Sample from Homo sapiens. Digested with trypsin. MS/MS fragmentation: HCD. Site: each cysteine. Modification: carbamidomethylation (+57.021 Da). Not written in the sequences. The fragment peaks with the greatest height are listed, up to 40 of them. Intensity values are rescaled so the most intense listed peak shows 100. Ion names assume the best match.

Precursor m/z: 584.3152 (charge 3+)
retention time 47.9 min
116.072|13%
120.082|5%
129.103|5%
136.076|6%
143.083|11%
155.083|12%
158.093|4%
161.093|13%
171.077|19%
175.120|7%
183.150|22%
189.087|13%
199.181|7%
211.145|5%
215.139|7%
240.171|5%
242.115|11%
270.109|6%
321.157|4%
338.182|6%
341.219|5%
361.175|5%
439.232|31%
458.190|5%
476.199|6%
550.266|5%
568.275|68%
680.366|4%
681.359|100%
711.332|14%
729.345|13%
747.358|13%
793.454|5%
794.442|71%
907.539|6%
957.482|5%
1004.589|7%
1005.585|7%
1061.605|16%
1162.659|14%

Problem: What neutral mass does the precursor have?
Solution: It is 1749.924 Da, since (m/z − 1.00728) × 3 gives that value.

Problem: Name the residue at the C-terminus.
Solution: Arginine, symbol R.

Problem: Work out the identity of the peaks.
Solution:
175.120  y1
338.182  y2
439.232  y3
568.275  y4
681.359  y5
794.442  y6
907.539  y7
1004.589  y8
1061.605  y9
1162.659  y10
189.087  b2
361.175  b4
476.199  b5
747.358  b8
957.482  b10
158.093  y1-NH3
321.157  y2-NH3
550.266  y4-H2O
171.077  b2-H2O
242.115  b3-H2O
458.190  b5-H2O
729.345  b8-H2O
161.093  a2
155.083  internal GP
183.150  internal PI-CO
211.145  internal PI
215.139  internal IT
136.076  imm Y
1005.585  y8 13C

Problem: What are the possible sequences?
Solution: STATDITGPIILQ(deam)TYR, very high, 99%